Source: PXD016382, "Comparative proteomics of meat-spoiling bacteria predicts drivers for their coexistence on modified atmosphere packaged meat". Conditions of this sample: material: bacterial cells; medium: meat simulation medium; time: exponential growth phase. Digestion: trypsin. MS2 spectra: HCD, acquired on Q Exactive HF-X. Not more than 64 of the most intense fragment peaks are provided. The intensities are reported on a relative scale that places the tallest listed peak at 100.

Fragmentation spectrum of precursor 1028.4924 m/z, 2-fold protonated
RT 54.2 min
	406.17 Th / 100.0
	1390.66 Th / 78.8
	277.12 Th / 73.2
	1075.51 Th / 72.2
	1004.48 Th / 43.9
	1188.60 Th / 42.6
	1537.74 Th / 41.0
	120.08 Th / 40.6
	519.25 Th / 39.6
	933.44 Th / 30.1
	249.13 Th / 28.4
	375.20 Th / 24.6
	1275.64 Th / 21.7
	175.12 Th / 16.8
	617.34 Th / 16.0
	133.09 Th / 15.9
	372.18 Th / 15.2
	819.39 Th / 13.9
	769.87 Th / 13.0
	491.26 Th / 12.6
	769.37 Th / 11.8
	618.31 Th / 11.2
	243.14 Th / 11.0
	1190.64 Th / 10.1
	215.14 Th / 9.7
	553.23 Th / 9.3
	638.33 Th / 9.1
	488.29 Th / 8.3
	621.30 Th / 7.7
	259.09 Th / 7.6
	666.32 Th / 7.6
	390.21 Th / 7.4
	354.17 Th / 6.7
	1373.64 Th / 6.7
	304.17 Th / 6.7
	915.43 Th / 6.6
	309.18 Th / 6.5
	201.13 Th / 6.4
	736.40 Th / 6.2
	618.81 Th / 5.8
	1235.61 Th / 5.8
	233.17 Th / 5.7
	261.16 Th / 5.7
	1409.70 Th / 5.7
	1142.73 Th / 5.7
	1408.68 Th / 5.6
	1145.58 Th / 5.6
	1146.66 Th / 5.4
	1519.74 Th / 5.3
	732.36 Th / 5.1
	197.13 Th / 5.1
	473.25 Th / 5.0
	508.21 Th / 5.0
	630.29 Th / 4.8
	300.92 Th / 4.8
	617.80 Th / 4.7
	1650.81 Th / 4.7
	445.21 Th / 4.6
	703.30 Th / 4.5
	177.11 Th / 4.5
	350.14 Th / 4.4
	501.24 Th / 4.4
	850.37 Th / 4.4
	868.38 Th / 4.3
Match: FEELFN[Deamidated]SIAANSDEIAER, confident
Molecular formula: C89H134N22O34
Monoisotopic mass: 2054.9433 Da
Backbone bonds with an ion: 16 of 17
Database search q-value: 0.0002
Precursor neutral mass: 2054.970 Da
Residues the ladder does not order: F1-E2
Assignments:
	406.17 Th / 100.0 <b3>
	1390.66 Th / 78.8 <y13>
	277.12 Th / 73.2 <b2>
	1075.51 Th / 72.2 <y10>
	1004.48 Th / 43.9 <y9>
	1188.60 Th / 42.6 <y11>
	1537.74 Th / 41.0 <y14>
	120.08 Th / 40.6 <immonium F>
	519.25 Th / 39.6 <b4>
	933.44 Th / 30.1 <y8>
	249.13 Th / 28.4 <a2>
	375.20 Th / 24.6 <y3>
	1275.64 Th / 21.7 <y12>
	175.12 Th / 16.8 <y1>
	617.34 Th / 16.0 <y5>
	133.09 Th / 15.9 <none>
	372.18 Th / 15.2 <int(EEL)>
	819.39 Th / 13.9 <y7>
	769.87 Th / 13.0 <y14++ isotope>
	491.26 Th / 12.6 <a4>
	769.37 Th / 11.8 <y14++>
	618.31 Th / 11.2 <none>
	243.14 Th / 11.0 <int(EL)>
	1190.64 Th / 10.1 <none>
	215.14 Th / 9.7 <int(EL-CO)>
	553.23 Th / 9.3 <none>
	638.33 Th / 9.1 <a5>
	488.29 Th / 8.3 <y4>
	621.30 Th / 7.7 <none>
	259.09 Th / 7.6 <int(EE)>
	666.32 Th / 7.6 <b5>
	390.21 Th / 7.4 <int(ELF)>
	354.17 Th / 6.7 <int(EEL-H2O)>
	1373.64 Th / 6.7 <y13-NH3>
	304.17 Th / 6.7 <y2>
	915.43 Th / 6.6 <y8-H2O>
	309.18 Th / 6.5 <none>
	201.13 Th / 6.4 <int(SI)>
	736.40 Th / 6.2 <none>
	618.81 Th / 5.8 <none>
	1235.61 Th / 5.8 <none>
	233.17 Th / 5.7 <int(LF-CO)>
	261.16 Th / 5.7 <int(LF)>
	1409.70 Th / 5.7 <none>
	1142.73 Th / 5.7 <none>
	1408.68 Th / 5.6 <none>
	1145.58 Th / 5.6 <none>
	1146.66 Th / 5.4 <none>
	1519.74 Th / 5.3 <none>
	732.36 Th / 5.1 <y6>
	197.13 Th / 5.1 <none>
	473.25 Th / 5.0 <none>
	508.21 Th / 5.0 <none>
	630.29 Th / 4.8 <none>
	300.92 Th / 4.8 <none>
	617.80 Th / 4.7 <none>
	1650.81 Th / 4.7 <y15>
	445.21 Th / 4.6 <none>
	703.30 Th / 4.5 <none>
	177.11 Th / 4.5 <none>
	350.14 Th / 4.4 <int(FN[Deamidated]S)>
	501.24 Th / 4.4 <b4-H2O>
	850.37 Th / 4.4 <b7-H2O>
	868.38 Th / 4.3 <b7>